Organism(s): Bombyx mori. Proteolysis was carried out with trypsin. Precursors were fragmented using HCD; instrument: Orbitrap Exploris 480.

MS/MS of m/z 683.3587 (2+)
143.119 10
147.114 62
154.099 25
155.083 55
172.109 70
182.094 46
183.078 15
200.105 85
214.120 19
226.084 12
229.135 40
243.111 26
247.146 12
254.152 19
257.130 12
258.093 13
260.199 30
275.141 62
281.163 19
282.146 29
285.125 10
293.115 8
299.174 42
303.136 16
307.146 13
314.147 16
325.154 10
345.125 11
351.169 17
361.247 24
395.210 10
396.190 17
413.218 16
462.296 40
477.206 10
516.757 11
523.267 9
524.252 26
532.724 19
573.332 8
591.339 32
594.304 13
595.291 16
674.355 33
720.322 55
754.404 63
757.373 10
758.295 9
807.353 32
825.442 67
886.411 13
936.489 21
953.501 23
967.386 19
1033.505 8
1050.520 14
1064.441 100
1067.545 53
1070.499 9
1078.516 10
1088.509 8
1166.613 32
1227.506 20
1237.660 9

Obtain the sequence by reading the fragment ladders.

Precursor neutral mass is 1364.703 Da (m/z 683.3587, charge state 2+).

y-ion series, C-terminus onward, starting at 19.018 (water plus a proton):
y1 147.114: +128.096 = K
y2 260.199: +113.085 = L/I
y3 361.247: +101.048 = T
y4 462.296: +101.049 = T
y5 591.339: +129.043 = E
y6 754.404: +163.065 = Y
y7 825.442: +71.038 = A
y8 953.501: +128.059 = Q
y9 1067.545: +114.044 = N
y10 1166.613: +99.068 = V
y11 1237.660: +71.047 = A
Taking the last y ion from MH+ leaves 128.05 = Q

b series, read from the N-terminus, beginning at a proton (1.007):
b2 200.105: +199.098 = maybe A + Q; order not shown
b3 299.174: +99.069 = V
b4 413.218: +114.044 = N

This spectrum was matched to QAVNQAYETTLK, which has a computed mass of 1364.694 Da. Note that the steps do not separate L from I.

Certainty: very high
Assigned peaks: 147.11: y1+, 260.20: y2+, 361.25: y3+, 462.30: y4+, 591.34: y5+, 754.40: y6+, 825.44: y7+, 953.50: y8+, 1067.55: y9+, 1166.61: y10+, 1237.66: y11+, 200.11: b2+, 299.17: b3+, 413.22: b4+, 573.33: y5-H2O+, 1050.52: y9-NH3+, 182.09: b2-H2O+, 183.08: b2-NH3+, 281.16: b3-H2O+, 282.15: b3-NH3+, 395.21: b4-H2O+, 396.19: b4-NH3+, 523.27: b5-H2O+, 524.25: b5-NH3+, 594.30: b6-H2O+, 595.29: b6-NH3+, 757.37: b7-H2O+, 886.41: b8-H2O+, 1088.51: b10-H2O+, 172.11: a2+, 674.36: parent-H2O++, 214.12: internal-VN, 243.11: internal-NQ, 293.12: internal-YE, 314.15: internal-NQA